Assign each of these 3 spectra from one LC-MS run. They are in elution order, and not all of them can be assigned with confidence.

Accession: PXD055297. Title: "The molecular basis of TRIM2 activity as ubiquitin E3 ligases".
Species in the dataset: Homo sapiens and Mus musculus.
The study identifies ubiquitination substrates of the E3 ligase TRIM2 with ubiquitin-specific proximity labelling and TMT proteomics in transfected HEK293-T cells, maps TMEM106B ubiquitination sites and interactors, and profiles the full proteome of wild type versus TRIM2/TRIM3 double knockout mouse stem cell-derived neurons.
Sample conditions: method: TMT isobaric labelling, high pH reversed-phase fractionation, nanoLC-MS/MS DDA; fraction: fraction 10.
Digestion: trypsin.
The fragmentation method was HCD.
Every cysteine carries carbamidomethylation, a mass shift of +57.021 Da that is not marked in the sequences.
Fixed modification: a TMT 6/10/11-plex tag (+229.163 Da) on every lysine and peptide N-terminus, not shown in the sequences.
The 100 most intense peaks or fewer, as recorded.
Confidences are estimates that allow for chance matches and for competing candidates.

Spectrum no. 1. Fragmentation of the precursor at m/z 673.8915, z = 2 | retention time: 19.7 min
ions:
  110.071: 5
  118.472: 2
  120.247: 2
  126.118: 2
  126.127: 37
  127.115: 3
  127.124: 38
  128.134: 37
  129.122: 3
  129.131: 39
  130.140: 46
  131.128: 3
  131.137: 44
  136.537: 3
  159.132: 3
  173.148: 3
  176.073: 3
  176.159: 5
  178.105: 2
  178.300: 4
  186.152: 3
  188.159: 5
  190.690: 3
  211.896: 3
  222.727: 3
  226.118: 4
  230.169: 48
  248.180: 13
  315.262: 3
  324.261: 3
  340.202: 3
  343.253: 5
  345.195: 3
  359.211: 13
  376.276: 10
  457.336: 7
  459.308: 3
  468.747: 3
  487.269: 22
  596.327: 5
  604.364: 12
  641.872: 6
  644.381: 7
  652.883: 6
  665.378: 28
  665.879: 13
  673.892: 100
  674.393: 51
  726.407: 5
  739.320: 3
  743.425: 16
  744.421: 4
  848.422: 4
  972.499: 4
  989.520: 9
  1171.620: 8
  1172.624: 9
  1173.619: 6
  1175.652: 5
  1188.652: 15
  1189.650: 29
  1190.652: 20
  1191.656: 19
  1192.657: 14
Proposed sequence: no peptide assigned
Observed mass: 1345.768 Da

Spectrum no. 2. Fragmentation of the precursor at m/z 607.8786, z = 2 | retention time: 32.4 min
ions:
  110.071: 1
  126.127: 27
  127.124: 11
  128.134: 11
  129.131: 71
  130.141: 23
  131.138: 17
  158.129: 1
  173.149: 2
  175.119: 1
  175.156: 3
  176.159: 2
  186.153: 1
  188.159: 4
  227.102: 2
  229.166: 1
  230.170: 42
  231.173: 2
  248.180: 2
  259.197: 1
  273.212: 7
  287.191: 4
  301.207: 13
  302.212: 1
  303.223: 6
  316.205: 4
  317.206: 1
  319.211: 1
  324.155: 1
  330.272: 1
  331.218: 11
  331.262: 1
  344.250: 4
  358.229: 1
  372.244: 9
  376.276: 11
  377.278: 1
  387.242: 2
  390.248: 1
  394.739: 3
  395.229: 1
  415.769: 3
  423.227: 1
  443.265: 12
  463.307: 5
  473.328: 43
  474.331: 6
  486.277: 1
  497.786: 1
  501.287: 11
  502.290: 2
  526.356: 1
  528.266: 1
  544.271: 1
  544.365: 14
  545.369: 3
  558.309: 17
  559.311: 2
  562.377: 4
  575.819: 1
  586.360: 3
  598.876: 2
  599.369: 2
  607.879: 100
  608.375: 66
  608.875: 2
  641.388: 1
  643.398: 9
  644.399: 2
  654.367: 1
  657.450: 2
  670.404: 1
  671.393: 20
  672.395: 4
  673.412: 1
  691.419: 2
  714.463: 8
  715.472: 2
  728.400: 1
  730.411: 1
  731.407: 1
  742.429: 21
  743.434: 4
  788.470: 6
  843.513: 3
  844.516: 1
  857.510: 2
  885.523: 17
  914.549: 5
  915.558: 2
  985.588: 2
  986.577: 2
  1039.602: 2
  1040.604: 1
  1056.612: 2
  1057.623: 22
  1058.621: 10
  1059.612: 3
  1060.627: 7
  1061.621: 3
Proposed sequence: no reliable match
Observed mass: 1213.743 Da

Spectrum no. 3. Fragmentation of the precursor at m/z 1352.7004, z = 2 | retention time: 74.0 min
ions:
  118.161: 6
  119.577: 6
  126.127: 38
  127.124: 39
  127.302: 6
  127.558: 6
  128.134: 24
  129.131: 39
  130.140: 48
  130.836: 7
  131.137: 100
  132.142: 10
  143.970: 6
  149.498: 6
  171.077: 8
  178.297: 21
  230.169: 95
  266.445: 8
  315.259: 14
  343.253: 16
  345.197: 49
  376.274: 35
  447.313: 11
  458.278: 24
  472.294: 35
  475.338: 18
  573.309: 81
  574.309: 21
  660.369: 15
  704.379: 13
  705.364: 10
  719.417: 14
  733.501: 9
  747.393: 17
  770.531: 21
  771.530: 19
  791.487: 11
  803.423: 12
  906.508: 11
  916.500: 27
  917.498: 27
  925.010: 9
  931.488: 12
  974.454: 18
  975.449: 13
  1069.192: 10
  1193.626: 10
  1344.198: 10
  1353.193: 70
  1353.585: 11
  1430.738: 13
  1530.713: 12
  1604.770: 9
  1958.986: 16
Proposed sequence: none found
Observed mass: 2703.386 Da